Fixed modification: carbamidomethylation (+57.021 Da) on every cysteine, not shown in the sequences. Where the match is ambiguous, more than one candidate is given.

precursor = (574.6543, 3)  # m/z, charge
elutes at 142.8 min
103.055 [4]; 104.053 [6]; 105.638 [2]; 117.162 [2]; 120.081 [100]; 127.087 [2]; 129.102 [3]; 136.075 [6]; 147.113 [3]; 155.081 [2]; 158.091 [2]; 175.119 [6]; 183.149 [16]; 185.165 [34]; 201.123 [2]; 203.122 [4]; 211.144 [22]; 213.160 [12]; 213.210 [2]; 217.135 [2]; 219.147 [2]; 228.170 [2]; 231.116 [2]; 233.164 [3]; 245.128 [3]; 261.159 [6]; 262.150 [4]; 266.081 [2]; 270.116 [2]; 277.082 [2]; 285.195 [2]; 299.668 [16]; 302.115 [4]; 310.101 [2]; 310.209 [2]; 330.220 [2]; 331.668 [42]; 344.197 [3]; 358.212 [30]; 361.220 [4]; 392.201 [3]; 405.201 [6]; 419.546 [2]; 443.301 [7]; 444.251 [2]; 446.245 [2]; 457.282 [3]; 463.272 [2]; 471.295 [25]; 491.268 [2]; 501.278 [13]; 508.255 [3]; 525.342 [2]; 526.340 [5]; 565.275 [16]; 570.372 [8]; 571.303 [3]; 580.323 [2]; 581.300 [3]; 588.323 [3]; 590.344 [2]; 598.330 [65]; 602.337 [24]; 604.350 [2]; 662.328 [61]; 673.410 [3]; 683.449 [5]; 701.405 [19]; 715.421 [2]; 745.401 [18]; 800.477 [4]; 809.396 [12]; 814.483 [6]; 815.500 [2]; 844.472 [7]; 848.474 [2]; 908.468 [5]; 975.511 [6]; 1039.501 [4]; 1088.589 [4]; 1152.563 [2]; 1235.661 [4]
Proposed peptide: VLPLFLMVFPGM(+15.99)VSR
Confidence: 99%
Monoisotopic mass: 1720.9408 Da
Mass error: +0.1 ppm
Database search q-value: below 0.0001
Precursor neutral mass: 1720.941 Da
Residues whose order the peaks leave open: V1-L2, L4-L6
Marked peaks: y1 at 175.119, y2 at 262.150, y3 at 361.220, y4 at 508.255, y5 at 565.275, y6 at 662.328, y6^2 at 331.668, y7 at 809.396, y7^2 at 405.201, y8 at 908.468, y9 at 1039.501, b2 at 213.160, b3 at 310.209, b6 at 683.449, b7 at 814.483, y1-NH3 at 158.091, y2-NH3 at 245.128, y3-NH3 at 344.197, y5-CH4SO at 501.278, y6-CH4SO at 598.330, y6-CH4SO^2 at 299.668, y7-CH4SO at 745.401, y8-CH4SO at 844.472, y9-CH4SO at 975.511, y10-CH4SO at 1088.589, y11-CH4SO at 1235.661, a2 at 185.165, int(PG-CO) at 127.087, int(PG) at 155.081, int(LP-CO) at 183.149, int(MV-CO) at 203.122, int(LP) at 211.144, int(MV) at 231.116, int(LF-CO) at 233.164, int(LF) at 261.159, int(PGM(+15.99)) at 302.115, int(PLF) at 358.212, int(FLM) at 392.201, int(LPLF) at 471.295, int(FLMV) at 491.268, int(PLFLM) at 602.337, int(PLFLMV) at 701.405, immonium M at 104.053, immonium F at 120.081

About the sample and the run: The material is from Mus musculus. Sample details: genotype: wild type; material: intestine; extract: integral membrane fraction (carbonate-extracted); time: adult. Protease used: trypsin.